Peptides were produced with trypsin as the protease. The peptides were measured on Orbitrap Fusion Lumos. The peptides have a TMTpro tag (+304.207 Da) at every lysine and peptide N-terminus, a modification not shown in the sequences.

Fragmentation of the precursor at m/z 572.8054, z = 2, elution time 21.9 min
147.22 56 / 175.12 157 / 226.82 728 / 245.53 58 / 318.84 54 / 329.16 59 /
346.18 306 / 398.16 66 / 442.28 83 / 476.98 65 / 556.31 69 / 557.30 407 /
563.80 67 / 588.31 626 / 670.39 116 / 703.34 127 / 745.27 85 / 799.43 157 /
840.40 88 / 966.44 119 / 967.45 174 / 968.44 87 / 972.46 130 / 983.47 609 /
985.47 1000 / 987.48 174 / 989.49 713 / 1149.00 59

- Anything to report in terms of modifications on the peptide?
  No.

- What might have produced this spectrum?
  HDIEGNR
Probability correct: 0.99
Not ruled out: none

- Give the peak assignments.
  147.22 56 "unknown" / 175.12 157 "y1" / 226.82 728 "unknown" / 245.53 58 "unknown" / 318.84 54 "unknown" / 329.16 59 "y3-NH3" /
346.18 306 "y3" / 398.16 66 "unknown" / 442.28 83 "b1" / 476.98 65 "unknown" / 556.31 69 "unknown" / 557.30 407 "b2" /
563.80 67 "precursor-H2O^2+" / 588.31 626 "y5" / 670.39 116 "b3" / 703.34 127 "y6" / 745.27 85 "unknown" / 799.43 157 "b4" /
840.40 88 "unknown" / 966.44 119 "unknown" / 967.45 174 "unknown" / 968.44 87 "unknown" / 972.46 130 "unknown" / 983.47 609 "unknown" /
985.47 1000 "unknown" / 987.48 174 "unknown" / 989.49 713 "unknown" / 1149.00 59 "unknown"

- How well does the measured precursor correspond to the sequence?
  Error in ppm: +0.5 (calculated m/z 572.8051).

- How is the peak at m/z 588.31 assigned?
  That peak, m/z 588.31, is y5: the last 5 residues (IEGNR), charge 1+.